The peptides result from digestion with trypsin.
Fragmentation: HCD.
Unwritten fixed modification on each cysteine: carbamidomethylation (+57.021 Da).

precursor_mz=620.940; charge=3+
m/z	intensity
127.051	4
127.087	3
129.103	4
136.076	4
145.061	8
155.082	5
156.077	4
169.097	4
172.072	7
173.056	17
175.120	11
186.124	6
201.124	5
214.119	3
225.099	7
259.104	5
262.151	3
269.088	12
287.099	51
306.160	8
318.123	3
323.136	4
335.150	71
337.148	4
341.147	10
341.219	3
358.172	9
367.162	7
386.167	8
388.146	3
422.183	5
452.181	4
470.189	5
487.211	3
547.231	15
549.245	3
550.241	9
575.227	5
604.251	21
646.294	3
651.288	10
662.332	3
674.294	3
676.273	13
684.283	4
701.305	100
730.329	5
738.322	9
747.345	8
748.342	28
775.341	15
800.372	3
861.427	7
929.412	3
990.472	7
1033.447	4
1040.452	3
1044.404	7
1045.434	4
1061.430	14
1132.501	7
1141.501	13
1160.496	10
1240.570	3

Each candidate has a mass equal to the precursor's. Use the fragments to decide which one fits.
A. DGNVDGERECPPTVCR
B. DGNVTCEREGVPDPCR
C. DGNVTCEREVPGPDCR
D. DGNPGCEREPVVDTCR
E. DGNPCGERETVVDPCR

C = DGNVTCEREVPGPDCR.

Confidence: 99%
Identified fragments: {"y1": 175.120, "y2": 335.150, "y4": 547.231, "y5": 604.251, "y6": 701.305, "y7": 800.372, "y8": 929.412, "y12²⁺": 738.322, "b2": 173.056, "b3": 287.099, "b4": 386.167, "b5": 487.211, "b9": 1061.430, "b10": 1160.496, "y2-NH3": 318.123, "y6-NH3": 684.283, "b3-H2O": 269.088, "b5-NH3": 470.189, "b9-NH3": 1044.404, "a2": 145.061, "a3": 259.104, "a4": 358.172, "a10": 1132.501, "int(PG-CO)": 127.087, "int(PG)": 155.082, "int(GN)": 172.072, "int(NV-CO)": 186.124, "int(VT)": 201.124, "int(NV)": 214.119, "int(PGPD)": 367.162, "int(CERE)": 575.227}